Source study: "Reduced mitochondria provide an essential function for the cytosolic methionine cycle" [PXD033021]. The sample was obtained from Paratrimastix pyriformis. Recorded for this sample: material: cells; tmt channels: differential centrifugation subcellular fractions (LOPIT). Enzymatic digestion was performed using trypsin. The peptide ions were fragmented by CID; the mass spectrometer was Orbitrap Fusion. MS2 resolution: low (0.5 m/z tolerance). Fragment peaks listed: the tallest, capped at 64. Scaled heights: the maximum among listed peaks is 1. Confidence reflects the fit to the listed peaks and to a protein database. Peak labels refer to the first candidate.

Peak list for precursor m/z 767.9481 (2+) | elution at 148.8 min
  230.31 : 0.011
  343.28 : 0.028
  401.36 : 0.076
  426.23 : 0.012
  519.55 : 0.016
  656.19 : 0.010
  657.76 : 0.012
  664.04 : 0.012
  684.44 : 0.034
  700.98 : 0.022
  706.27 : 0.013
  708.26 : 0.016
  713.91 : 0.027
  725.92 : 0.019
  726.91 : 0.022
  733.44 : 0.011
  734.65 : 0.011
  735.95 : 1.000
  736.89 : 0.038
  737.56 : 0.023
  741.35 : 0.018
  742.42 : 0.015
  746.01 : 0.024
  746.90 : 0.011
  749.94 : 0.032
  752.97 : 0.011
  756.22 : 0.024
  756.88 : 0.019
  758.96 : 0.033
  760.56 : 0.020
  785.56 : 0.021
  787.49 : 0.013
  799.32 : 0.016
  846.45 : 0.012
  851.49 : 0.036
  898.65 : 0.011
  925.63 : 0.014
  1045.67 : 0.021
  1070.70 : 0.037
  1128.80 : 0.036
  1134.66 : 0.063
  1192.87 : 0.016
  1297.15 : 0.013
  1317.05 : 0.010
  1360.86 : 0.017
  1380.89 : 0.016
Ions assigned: y3+ (401.36), y6+ (684.44), y7+ (785.56), y9+ (1045.67), b1+ (343.28), b5+ (851.49), b8+ (1134.66), b10+ (1360.86), parent-H2O++ (758.96)
Peptide: (tmt)-IM(ox)FLTPADLLR [90%]
Elemental formula: C68[13C]4H120N15[15N]O18S
Error: +1.6 ppm
Cleavages seen: 6 of 10
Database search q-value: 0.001
From protein: RING-type domain-containing protein (PAPYR_2627, A0ABQ8UUW8)
Position in protein: 360-370
Protein's organism: Paratrimastix pyriformis
Residues whose order the peaks leave open: F3-L4, P6-D8